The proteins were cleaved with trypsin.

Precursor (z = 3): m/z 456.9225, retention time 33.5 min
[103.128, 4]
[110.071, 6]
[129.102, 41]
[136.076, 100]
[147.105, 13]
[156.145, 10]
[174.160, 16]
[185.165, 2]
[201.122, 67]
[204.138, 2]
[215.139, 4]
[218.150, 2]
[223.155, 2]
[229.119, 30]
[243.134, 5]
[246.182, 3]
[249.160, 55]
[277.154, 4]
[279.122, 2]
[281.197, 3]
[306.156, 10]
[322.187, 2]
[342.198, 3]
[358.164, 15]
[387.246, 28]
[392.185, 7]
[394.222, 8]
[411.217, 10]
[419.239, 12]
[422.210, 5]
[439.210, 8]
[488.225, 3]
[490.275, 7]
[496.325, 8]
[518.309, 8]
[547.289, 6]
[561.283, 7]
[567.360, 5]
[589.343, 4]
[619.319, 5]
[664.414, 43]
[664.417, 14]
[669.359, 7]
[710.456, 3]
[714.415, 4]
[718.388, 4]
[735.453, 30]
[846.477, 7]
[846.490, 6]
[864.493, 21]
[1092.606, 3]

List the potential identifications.
YIDLEAPAHIVK
Probability correct: 99%
Alternatives: none in contention

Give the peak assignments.
110.071: imm H; 129.102: y1-18; 136.076: imm Y; 201.122: internal ID-28; 215.139: internal LE-28; 229.119: internal ID; 243.134: internal LE; 246.182: y2; 249.160: a2; 277.154: b2; 306.156: internal PAH; 322.187: internal AHI; 358.164: internal DLE; 392.185: b3; 419.239: internal PAHI; 496.325: y4; 518.309: internal PAHIV; 567.360: y5; 664.414: y6; 735.453: y7; 846.477: y8-18; 864.493: y8; 1092.606: y10

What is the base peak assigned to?
m/z 136.076 is imm Y: the immonium ion of tyrosine.

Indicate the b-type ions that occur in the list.
b2 and b3.

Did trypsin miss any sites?
It has none.